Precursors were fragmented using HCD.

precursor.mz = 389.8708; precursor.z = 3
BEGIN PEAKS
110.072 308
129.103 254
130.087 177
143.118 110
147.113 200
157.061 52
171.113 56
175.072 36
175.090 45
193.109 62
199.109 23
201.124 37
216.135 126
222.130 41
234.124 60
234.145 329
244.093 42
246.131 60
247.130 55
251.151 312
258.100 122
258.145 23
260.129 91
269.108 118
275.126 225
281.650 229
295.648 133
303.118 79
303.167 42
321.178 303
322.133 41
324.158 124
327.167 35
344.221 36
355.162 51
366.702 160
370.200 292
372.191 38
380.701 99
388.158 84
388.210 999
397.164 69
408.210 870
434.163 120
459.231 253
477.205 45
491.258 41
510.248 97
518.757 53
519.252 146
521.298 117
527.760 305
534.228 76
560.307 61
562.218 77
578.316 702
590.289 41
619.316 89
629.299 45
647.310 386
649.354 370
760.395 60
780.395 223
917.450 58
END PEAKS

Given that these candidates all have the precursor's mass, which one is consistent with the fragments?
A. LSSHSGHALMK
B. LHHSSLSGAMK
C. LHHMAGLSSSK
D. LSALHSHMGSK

Option C: LHHMAGLSSSK. b and y ions matched in the spectrum: 4 for A, 8 for B, 21 for C and 4 for D.

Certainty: 0.99
Matched peaks: 147.113: y1+ | 234.145: y2+ | 321.178: y3+ | 408.210: y4+ | 521.298: y5+ | 578.316: y6+ | 649.354: y7+ | 780.395: y8+ | 917.450: y9+ | 459.231: y9++ | 527.760: y10++ | 251.151: b2+ | 388.210: b3+ | 519.252: b4+ | 260.129: b4++ | 590.289: b5+ | 295.648: b5++ | 647.310: b6+ | 324.158: b6++ | 760.395: b7+ | 380.701: b7++ | 129.103: y1-H2O+ | 130.087: y1-NH3+ | 216.135: y2-H2O+ | 303.167: y3-H2O+ | 560.307: y6-H2O+ | 518.757: y10-H2O++ | 370.200: b3-H2O+ | 629.299: b6-H2O+ | 491.258: a4+ | 619.316: a6+ | 143.118: int. GL-CO | 157.061: int. SS-H2O | 171.113: int. GL | 175.072: int. SS | 201.124: int. LS | 247.130: int. HH-CO | 258.145: int. GLS | 269.108: int. HM | 275.126: int. HH | 397.164: int. HMAG | 477.205: int. HHMA | 110.072: Imm-H